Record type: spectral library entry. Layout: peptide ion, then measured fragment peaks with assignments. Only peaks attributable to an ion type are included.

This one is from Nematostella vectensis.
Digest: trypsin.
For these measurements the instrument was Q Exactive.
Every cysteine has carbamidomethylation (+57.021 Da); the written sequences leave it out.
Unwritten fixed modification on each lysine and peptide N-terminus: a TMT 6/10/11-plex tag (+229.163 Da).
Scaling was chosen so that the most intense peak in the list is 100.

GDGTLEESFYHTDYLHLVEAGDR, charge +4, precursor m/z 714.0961
102.055 15 imm E
110.071 100 imm H
112.087 2 imm R-NH3
120.081 19 imm F
136.075 19 imm Y
158.092 3 y1-NH3
175.119 19 y1
199.071 2 int. ES-H2O
217.082 1 int. ES
223.155 3 int. LH-CO
229.118 1 int. VE
230.170 2 tag ion
231.097 1 int. EE-CO
239.113 2 int. HT
241.082 3 int. EE-H2O
243.134 2 int. LE
251.150 5 int. LH
259.092 3 int. EE
273.134 2 int. YH-CO
301.128 5 int. YH
330.140 2 y3-NH3
347.167 4 y3
350.219 1 int. HLV
354.140 3 int. HTD
401.178 2 y4-NH3
402.217 4 b2
418.204 12 y4
459.239 2 b3
517.202 2 int. YHTD
529.237 2 y5-H2O
532.292 3 a4
542.277 4 b4-H2O
547.246 16 y5
560.287 16 b4
645.375 2 a5
646.314 23 y6
655.357 2 b5-H2O
673.370 13 b5
694.843 2 y12++
754.865 3 y13-NH3++
759.398 16 y7
774.416 1 a6
802.413 10 b6
832.371 2 b13-H2O++
841.379 8 b13++
896.457 11 y8
931.460 5 b7
1000.478 5 b8-H2O
1009.538 2 y9
1018.484 5 b8
1147.542 1 y19++
1165.550 3 b9
1287.622 3 y11
1328.619 4 b10
1388.670 3 y12
1465.677 1 b11
1525.732 4 y13
1816.814 4 a14
1844.818 7 b14
1957.898 3 b15
Reliability: 99%

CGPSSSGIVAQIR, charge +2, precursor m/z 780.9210
101.071 21 imm Q
112.087 9 imm R-NH3
133.042 4 imm C(cam)
158.092 20 y1-NH3
175.118 87 y1
230.169 100 tag ion
271.175 11 y2-NH3
288.202 6 y2
299.170 4 int. VAQ
362.204 29 a1
390.199 43 b1
447.221 17 b2
487.298 6 y4
586.365 6 y5
631.304 6 b4
718.337 5 b5
756.468 6 y7
771.919 9 prec-H2O++
805.367 4 b6
843.499 6 y8
862.388 29 b7
930.533 7 y9
947.479 9 a8
975.472 32 b8
1074.541 16 b9
1114.617 20 y11
1145.581 12 b10
1171.638 35 y12
1273.636 10 b11
Reliability: 99%

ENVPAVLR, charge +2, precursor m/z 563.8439
102.055 2 imm E
112.087 7 imm R-NH3
141.102 2 int. PA-CO
158.092 15 y1-NH3
169.097 11 int. PA
175.119 100 y1
185.164 3 int. VL-CO
186.123 2 int. NV-CO
213.159 3 int. VL
214.118 1 int. NV
230.170 37 tag ion
268.165 13 int. VPA
271.176 18 y2-NH3
288.202 6 y2
331.217 11 a1
359.212 19 b1
370.244 5 y3-NH3
381.249 4 int. PAVL
387.271 3 y3
445.260 5 a2
458.309 2 y4
473.255 35 b2
538.333 15 y5-NH3
544.328 26 a3
555.362 25 y5
572.323 63 b3
654.428 9 y6
669.375 17 b4
712.418 9 a5
723.387 2 b5-NH3
740.412 64 b5
751.443 3 y7-NH3
768.470 25 y7
811.486 11 a6
822.450 1 b6-NH3
839.480 37 b6
Reliability: 99%

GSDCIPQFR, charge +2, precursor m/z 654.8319
112.087 20 imm R-NH3
120.081 23 imm F
133.043 8 imm C(cam)
157.108 5 y1-H2O
158.092 19 y1-NH3
175.118 100 y1
230.169 88 tag ion
259.195 3 a1
287.190 14 b1
305.159 17 y2-NH3
322.186 9 y2
346.227 4 a2
373.185 9 int. PQF
374.222 8 b2
489.249 55 b3
530.271 32 y4-NH3
547.297 27 y4
621.285 11 a4
649.278 63 b4
660.378 7 y5
734.367 35 a5
762.362 50 b5
820.410 33 y6
959.473 4 a7
987.468 11 b7
Reliability: 99%

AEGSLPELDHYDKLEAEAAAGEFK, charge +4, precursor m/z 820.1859
102.055 11 imm E
110.071 100 imm H
115.087 6 int. AA-CO
120.080 13 imm F
136.075 7 imm Y
143.081 9 int. AA
187.071 8 int. EG
199.107 10 int. PE-CO
225.097 6 int. DH-CO
227.102 17 int. PE
230.169 67 tag ion
253.093 6 int. DH
301.207 8 b1
340.186 7 int. LPE
376.274 62 y1
430.249 11 b2
455.211 12 int. PELD
487.270 6 b3
523.343 57 y2
546.308 6 a4
574.301 37 b4
652.386 23 y3
659.389 19 a5
669.378 7 b5-H2O
687.385 85 b5
709.405 94 y4
780.446 60 y5
851.481 36 y6
885.484 7 a7
913.478 36 b7
922.516 23 y7
1026.562 10 b8
1051.561 9 y8
1078.561 13 b15++
1122.598 14 y9
1141.589 55 b9
1250.657 9 a10
1278.650 32 b10
1556.738 9 b12
1721.978 18 y12
1837.004 23 y13
1913.996 17 b13
2000.062 21 y14
2027.084 13 b14
2137.134 8 y15
2156.124 35 b15
2227.157 38 b16
2252.148 14 y16
2356.195 73 b17
2409.229 8 b18-H2O
2427.235 49 b18
2498.270 33 b19
2591.320 7 y19
Reliability: 99%